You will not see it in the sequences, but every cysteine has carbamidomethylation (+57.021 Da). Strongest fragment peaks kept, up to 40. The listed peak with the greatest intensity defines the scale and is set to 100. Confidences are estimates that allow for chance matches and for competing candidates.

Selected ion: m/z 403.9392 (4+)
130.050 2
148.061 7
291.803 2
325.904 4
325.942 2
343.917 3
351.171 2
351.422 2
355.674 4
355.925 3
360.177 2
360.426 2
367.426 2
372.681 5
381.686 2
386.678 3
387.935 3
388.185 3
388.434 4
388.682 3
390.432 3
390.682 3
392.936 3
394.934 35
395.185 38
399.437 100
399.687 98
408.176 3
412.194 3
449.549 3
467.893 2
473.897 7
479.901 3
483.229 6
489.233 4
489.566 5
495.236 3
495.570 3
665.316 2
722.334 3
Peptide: EHERTHTGEKPYE
Probability correct: 0.99
Modified residues: none | Molecular formula: C68H101N21O25 | Calculated mass: 1611.7277 Da | Explained intensity: 62% | Bonds covered: 7 of 12 | Precursor neutral mass: 1611.728 Da
Peak assignments:
130.050 2 y1-H2O
148.061 7 y1
291.803 2 unknown
325.904 4 unknown
325.942 2 unknown
343.917 3 unknown
351.171 2 unknown
351.422 2 unknown
355.674 4 unknown
355.925 3 unknown
360.177 2 unknown
360.426 2 unknown
367.426 2 unknown
372.681 5 unknown
381.686 2 unknown
386.678 3 b6-H2O 2+
387.935 3 unknown
388.185 3 unknown
388.434 4 unknown
388.682 3 unknown
390.432 3 unknown
390.682 3 unknown
392.936 3 unknown
394.934 35 unknown
395.185 38 unknown
399.437 100 prec-H2O 4+
399.687 98 prec-NH3 4+
408.176 3 y3
412.194 3 y7 2+
449.549 3 y11 3+
467.893 2 unknown
473.897 7 unknown
479.901 3 unknown
483.229 6 unknown
489.233 4 b12 3+
489.566 5 b12 3+ isotope
495.236 3 y12 3+
495.570 3 y12 3+ isotope
665.316 2 y5
722.334 3 y6

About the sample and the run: Conditions of this sample: run type: standard. MS2 fragmentation method: HCD. The peptides are synthetic standards.